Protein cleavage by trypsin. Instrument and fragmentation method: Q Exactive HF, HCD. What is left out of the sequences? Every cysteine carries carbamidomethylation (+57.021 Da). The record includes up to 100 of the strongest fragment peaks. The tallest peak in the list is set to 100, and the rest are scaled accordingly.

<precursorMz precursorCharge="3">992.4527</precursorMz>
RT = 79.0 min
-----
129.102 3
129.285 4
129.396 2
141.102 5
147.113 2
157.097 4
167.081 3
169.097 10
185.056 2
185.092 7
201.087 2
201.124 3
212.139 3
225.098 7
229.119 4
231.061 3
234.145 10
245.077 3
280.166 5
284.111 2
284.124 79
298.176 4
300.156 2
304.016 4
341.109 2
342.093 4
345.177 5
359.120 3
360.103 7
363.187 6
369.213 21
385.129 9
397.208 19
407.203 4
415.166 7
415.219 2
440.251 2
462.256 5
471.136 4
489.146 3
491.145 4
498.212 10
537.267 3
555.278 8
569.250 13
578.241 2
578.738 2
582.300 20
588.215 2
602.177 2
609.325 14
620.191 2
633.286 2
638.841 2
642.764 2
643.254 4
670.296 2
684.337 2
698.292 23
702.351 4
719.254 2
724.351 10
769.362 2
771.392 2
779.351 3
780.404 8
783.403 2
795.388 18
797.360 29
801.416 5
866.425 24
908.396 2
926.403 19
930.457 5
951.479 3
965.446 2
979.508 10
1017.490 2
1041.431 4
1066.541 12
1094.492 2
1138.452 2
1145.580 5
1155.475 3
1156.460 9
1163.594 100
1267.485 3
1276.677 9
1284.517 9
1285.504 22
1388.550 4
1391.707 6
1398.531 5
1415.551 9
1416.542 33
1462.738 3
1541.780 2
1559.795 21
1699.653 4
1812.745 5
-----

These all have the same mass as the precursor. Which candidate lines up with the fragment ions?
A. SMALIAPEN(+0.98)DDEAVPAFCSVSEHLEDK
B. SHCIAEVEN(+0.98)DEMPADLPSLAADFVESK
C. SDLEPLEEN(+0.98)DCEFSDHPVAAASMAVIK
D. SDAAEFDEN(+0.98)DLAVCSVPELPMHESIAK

B - SHCIAEVEN(+0.98)DEMPADLPSLAADFVESK.

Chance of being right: 99%
Fragment annotation: y11 (1163.594), internal PAD (284.124), b12 (1416.542), b7 (797.360), y8 (866.425), b6 (698.292), b11 (1285.504), y15 (1559.795), internal PSLA (369.213), y11++ (582.300), b8 (926.403), internal PADL (397.208), y7 (795.388), y5 (609.325), b5 (569.250), y10 (1066.541), y2 (234.145), y6 (724.351), b4 (498.212), internal PA (169.097), y9 (979.508), y12 (1276.677), b10 (1156.460), b3 (385.129), y15++ (780.404), internal PSLAAD (555.278), b2 (225.098), internal PS (185.092), internal MPAD (415.166), internal EN(+0.98)D (360.103), y3 (363.187), y13 (1391.707), y3-H2O (345.177), internal PA-CO (141.102), y4 (462.256), b16 (1812.745), y11-H2O (1145.580), internal LPS-H2O (280.166), b12-H2O (1398.531), internal EV (229.119), internal EN(+0.98)D-H2O (342.093), b15 (1699.653), internal LPS (298.176), b11++ (643.254), b9 (1041.431), a12 (1388.550), internal N(+0.98)DEM (491.145), internal PS-CO (157.097), y1-H2O (129.102), internal PS-H2O (167.081), b11-H2O (1267.485), internal SL (201.124), internal EN(+0.98)DE (489.146), y14 (1462.738), internal N(+0.98)D (231.061), internal EN(+0.98) (245.077), b7-H2O (779.351), y15-H2O (1541.780), b10++ (578.738), y1 (147.113), internal PSLAA (440.251), a6 (670.296), a7 (769.362), b10-H2O (1138.452), y15-H2O++ (771.392), y12++ (638.841), b8-H2O (908.396), internal AEV (300.156), internal AE (201.087)